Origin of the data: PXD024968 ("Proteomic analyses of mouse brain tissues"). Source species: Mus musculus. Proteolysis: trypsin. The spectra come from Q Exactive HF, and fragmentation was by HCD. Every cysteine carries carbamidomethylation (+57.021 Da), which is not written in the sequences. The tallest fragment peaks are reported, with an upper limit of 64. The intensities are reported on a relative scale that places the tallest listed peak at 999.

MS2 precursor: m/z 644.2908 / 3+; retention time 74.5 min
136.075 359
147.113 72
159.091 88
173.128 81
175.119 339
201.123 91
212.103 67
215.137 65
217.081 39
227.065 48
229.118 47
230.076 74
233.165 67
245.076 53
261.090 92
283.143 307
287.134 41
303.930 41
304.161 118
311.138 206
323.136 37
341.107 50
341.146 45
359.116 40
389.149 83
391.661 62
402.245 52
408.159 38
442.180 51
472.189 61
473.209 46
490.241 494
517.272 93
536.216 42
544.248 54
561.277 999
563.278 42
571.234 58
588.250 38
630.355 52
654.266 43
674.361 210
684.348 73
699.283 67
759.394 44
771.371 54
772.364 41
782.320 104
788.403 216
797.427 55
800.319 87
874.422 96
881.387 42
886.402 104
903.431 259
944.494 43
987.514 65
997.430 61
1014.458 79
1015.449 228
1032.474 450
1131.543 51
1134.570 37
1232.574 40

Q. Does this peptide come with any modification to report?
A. Modifications to report: none.

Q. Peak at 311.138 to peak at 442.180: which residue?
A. The peaks are 131.042 apart, matching methionine (M) with residue mass 131.040.

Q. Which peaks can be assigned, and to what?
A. imm(Y) at 136.08 | imm(W) at 159.09 | TV-CO internal at 173.13 | y1 at 175.12 | TV internal at 201.12 | ED-CO internal at 217.08 | ED-H2O internal at 227.07 | VE internal at 229.12 | DN internal at 230.08 | ED internal at 245.08 | ME internal at 261.09 | a2 at 283.14 | y2-NH3 at 287.13 | y2 at 304.16 | b2 at 311.14 | EDN-H2O internal at 341.11 | EDN internal at 359.12 | MEQ internal at 389.15 | FME internal at 408.16 | b3 at 442.18 | y3-NH3 at 473.21 | y3 at 490.24 | FMEQ internal at 536.22 | y4-NH3 at 544.25 | y4 at 561.28 | y5 at 674.36 | b5 at 699.28 | y6-NH3 at 771.37 | b6-H2O at 782.32 | y6 at 788.40 | b7-H2O at 881.39 | y7-NH3 at 886.40 | y7 at 903.43 | y8-H2O at 1014.46 | y8-NH3 at 1015.45 | y8 at 1032.47 | y9 at 1131.54

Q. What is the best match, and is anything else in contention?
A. YFMEQTVEDNLAWER
Match probability: 99%
Next best: none

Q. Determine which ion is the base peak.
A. Peak m/z 561.277 -> y4: the last 4 residues (AWER), charge 1+.

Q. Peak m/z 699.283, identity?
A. That peak, m/z 699.283, is b5: the first 5 residues (YFMEQ), charge 1+.

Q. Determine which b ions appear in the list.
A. b2, b3 and b5.

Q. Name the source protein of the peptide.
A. Myomesin 2 (Myom2, Q14BI5), residues 129 to 143.